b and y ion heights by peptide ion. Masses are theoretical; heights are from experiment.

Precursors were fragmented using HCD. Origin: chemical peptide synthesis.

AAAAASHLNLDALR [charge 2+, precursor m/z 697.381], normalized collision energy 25
143.08,11 [b2] 175.12,26 [y1] 214.12,44 [b3] 285.16,56 [b4] 356.19,12 [b5]
359.24,56 [y3] 474.27,10 [y4] 476.27,35 [y8^2] 519.79,39 [y9^2] 555.31,33 [y10^2]
580.28,26 [b7] 590.83,40 [y11^2] 626.34,57 [y12^2] 661.86,10 [y13^2] 693.37,42 [b8]
701.39,55 [y6] 814.48,74 [y7] 920.49,12 [b10] 951.54,69 [y8] 1035.52,37 [b11]
1038.57,100 [y9] 1109.61,56 [y10] 1180.64,12 [y11]

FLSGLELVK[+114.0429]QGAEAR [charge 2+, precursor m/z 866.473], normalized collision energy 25
175.12,11 [y1] 246.16,22 [y2] 261.16,14 [b2] 348.19,4 [b3] 375.20,16 [y3]
405.21,12 [b4] 446.24,9 [y4] 503.26,42 [y5] 518.30,14 [b5] 607.83,4 [y10^2]
631.32,47 [y6] 647.34,27 [b6] 664.37,6 [y11^2] 679.38,2 [b12^2] 692.88,21 [y12^2]
736.40,65 [y13^2] 760.42,23 [b7] 792.94,9 [y14^2] 859.49,33 [b8] 873.45,100 [y7]
972.52,58 [y8] 1085.61,48 [y9] 1101.63,16 [b9] 1214.65,50 [y10] 1229.69,14 [b10]
1286.71,2 [b11] 1327.73,5 [y11] 1357.75,5 [b12] 1384.75,8 [y12] 1471.79,18 [y13]
1486.79,3 [b13] 1557.83,4 [b14]

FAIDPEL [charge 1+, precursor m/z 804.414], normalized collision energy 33
219.11,36 [b2] 261.14,9 [y2] 332.20,4 [b3] 358.20,100 [y3] 447.22,13 [b4]
473.22,19 [y4] 544.28,1 [b5] 673.32,3 [b6]

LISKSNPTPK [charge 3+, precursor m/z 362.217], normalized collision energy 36
147.11,19 [y1] 221.64,3 [y4^2] 227.18,3 [b2] 244.17,100 [y2] 345.21,8 [y3]
386.22,4 [y7^2] 421.24,2 [b8^2] 429.74,4 [y8^2] 442.27,16 [y4] 529.33,2 [b5]
556.31,7 [y5] 643.34,38 [y6] 771.44,7 [y7] 858.47,11 [y8]

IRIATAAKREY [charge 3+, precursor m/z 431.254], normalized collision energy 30
182.08,7 [y1] 192.14,2 [b3^2] 227.66,6 [b4^2] 270.19,15 [b2] 278.18,8 [b5^2]
298.16,18 [y4^2] 313.70,3 [b6^2] 333.68,54 [y5^2] 369.20,29 [y6^2] 383.28,18 [b3]
419.72,12 [y7^2] 454.31,53 [b4] 455.24,4 [y8^2] 467.22,38 [y3] 491.32,6 [b9^2]
511.79,14 [y9^2] 555.36,59 [b5] 555.84,8 [b10^2] 589.84,9 [y10^2] 595.32,90 [y4]
626.40,60 [b6] 666.36,100 [y5] 697.44,16 [b7] 737.39,46 [y6] 838.44,9 [y7]
909.48,3 [y8]

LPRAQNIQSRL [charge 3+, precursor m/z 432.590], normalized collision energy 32
132.10,2 [y1] 283.67,3 [b5^2] 288.20,1 [y2] 340.70,7 [b6^2] 375.24,22 [y3]
397.24,1 [b7^2] 438.28,2 [b4] 503.29,62 [y4] 543.31,7 [y9^2] 566.34,12 [b5]
582.83,2 [b10^2] 591.84,100 [y10^2] 616.38,10 [y5] 680.38,42 [b6] 730.42,4 [y6]
793.47,2 [b7] 929.52,2 [y8]

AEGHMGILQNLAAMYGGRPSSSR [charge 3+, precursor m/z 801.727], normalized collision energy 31
175.12,7 [y1] 201.09,3 [b2] 395.17,22 [b4] 526.21,12 [b5] 533.27,8 [y5]
549.26,2 [y10^2] 583.23,7 [b6] 584.78,3 [y11^2] 618.31,1 [b12^2] 620.30,6 [y12^2]
676.84,3 [y13^2] 696.31,9 [b7] 733.86,11 [y14^2] 797.89,24 [y15^2] 809.40,3 [b8]
854.43,48 [y16^2] 910.98,12 [y17^2] 935.96,2 [b18^2] 937.46,3 [b9] 939.49,100 [y18^2]
1005.01,63 [y19^2] 1051.50,1 [b10] 1073.54,3 [y20^2] 1102.05,6 [y21^2]

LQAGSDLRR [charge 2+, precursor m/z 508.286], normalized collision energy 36
175.12,100 [y1] 242.15,98 [b2] 280.17,2 [y4^2] 313.19,13 [b3] 323.69,2 [y5^2]
331.22,2 [y2] 352.20,13 [y6^2] 387.71,34 [y7^2] 444.30,51 [y3] 451.74,76 [y8^2]
559.33,5 [y4] 572.27,3 [b6] 646.36,5 [y5] 703.38,20 [y6] 774.42,49 [y7]
841.45,21 [b8] 902.48,5 [y8]

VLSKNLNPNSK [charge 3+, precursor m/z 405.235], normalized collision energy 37
147.11,10 [y1] 213.16,7 [b2] 223.12,3 [y4^2] 234.14,30 [y2] 348.19,16 [y3]
445.24,100 [y4] 457.76,3 [y8^2] 501.27,3 [y9^2] 542.33,2 [b5] 559.28,19 [y5]
672.37,11 [y6] 786.41,22 [y7] 914.51,2 [y8] 1001.54,1 [y9]

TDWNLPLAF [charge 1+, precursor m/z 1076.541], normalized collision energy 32
166.09,9 [y1] 217.08,17 [b2] 237.12,23 [y2] 350.21,10 [y3] 403.16,43 [b3]
447.26,100 [y4] 517.20,69 [b4] 560.34,12 [y5] 630.29,64 [b5] 727.34,9 [b6]
840.43,4 [b7] 911.46,5 [b8]

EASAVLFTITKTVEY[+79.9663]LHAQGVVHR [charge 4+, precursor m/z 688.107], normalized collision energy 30
175.12,5 [y1] 201.09,6 [b2] 359.16,3 [b4] 411.25,3 [y3] 458.22,3 [b5]
572.96,2 [y14^3] 606.64,8 [y15^3] 644.33,5 [y16^3] 678.02,31 [y17^3] 694.83,11 [y11^2]
727.04,67 [y18^3] 744.36,6 [y12^2] 764.73,100 [y19^3] 766.43,8 [y7] 794.89,16 [y13^2]
797.76,39 [y20^3] 821.44,12 [y21^3] 850.45,28 [y22^3] 858.93,7 [y14^2] 909.46,15 [y15^2]
966.00,3 [y16^2] 1016.52,10 [y17^2]